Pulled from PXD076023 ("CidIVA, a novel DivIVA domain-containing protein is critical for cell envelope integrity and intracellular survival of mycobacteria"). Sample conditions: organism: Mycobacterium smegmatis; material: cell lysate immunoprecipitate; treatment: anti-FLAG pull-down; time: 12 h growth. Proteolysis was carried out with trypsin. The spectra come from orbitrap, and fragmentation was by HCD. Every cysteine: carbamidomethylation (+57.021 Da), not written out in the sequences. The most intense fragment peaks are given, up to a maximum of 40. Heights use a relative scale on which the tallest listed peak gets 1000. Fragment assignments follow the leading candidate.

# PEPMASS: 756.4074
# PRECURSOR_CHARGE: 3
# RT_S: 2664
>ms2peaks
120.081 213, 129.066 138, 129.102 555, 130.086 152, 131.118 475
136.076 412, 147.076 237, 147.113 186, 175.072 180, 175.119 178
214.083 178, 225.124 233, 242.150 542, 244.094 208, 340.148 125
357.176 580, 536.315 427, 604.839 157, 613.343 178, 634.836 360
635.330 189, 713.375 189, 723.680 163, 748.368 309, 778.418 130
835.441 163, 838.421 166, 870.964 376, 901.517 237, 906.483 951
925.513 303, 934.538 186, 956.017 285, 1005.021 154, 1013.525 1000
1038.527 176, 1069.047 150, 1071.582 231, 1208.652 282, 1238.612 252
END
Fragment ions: 175.119 [y1 +R], 536.315 [y4 +YVV], 934.538 [y8], 1071.582 [y9 +H], 1208.652 [y10 +H], 604.839 [y10++], 778.418 [y13++ +TFV], 835.441 [y14++ +N], 870.964 [y15++ +A], 906.483 [y16++ +A], 956.017 [y17++ +V], 1013.525 [y18++ +D], 242.150 [b2 +LQ], 357.176 [b3 +D], 1005.021 [y18-NH3++], 1069.047 [y19-NH3++], 225.124 [b2-NH3], 340.148 [b3-NH3], 1038.527 [b19-NH3++], 244.094 [int. QD], 120.081 [immonium F], 136.076 [immonium Y]
Peptide: LQDVAANTFVHHALVDYVVR
P(correct): 90%
PTMs: none | Chemical formula: C103H159N29O29 | Error: +6.4 ppm | Bond coverage: 11 of 19 | Observed mass: 2266.200 Da